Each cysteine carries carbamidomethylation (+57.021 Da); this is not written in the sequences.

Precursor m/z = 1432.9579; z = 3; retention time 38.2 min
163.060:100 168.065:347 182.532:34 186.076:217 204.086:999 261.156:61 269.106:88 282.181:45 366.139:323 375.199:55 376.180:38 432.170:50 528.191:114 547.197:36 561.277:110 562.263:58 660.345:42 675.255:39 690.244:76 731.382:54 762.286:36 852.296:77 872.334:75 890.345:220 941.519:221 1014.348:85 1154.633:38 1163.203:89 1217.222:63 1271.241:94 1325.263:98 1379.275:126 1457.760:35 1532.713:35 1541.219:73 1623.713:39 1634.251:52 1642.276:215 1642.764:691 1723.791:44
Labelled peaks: -
Leading candidate: no reliable match

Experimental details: Proteolytic enzyme: trypsin. The experiment used HCD for fragmentation.